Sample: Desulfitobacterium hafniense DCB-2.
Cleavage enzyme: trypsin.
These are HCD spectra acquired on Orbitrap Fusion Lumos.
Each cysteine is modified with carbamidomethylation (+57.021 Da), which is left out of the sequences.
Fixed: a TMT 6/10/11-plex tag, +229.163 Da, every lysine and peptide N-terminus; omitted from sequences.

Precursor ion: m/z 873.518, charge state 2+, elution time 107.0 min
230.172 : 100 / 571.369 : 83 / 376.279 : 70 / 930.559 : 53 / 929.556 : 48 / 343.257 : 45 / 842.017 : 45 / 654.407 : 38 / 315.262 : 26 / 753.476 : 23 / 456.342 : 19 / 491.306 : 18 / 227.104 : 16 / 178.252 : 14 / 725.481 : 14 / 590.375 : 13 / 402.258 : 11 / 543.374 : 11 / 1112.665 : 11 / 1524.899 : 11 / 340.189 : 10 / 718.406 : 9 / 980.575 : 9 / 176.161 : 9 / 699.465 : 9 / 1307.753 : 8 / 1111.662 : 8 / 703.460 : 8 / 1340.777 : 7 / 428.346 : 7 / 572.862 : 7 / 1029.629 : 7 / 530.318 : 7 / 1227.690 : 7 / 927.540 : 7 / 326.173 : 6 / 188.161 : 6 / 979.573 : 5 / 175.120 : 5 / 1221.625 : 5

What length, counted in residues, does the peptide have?
Peptide length = 11 residues.

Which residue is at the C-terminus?
K, lysine.

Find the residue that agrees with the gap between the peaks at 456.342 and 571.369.
The residue mass of aspartate (D) is 115.027, which matches the gap of 115.027.

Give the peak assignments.
376.28 = y1, 491.31 = y2, 590.38 = y3, 703.46 = y4, 929.56 = y6, 343.26 = b1, 456.34 = b2, 571.37 = b3, 718.41 = b4, 1111.66 = y8-CH4SO, 654.41 = b4-CH4SO, 753.48 = b5-CH4SO, 979.57 = b7-CH4SO, 315.26 = a1, 428.35 = a2, 543.37 = a3, 227.10 = int. PE, 326.17 = int. VPE, 340.19 = int. PEI, 230.17 = tag ion, 930.56 = y6 13C, 1112.67 = y8-CH4SO 13C

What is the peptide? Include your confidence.
LLDM[Oxidation]VPEIVDK
Est. probability: 0.99
Other contenders: none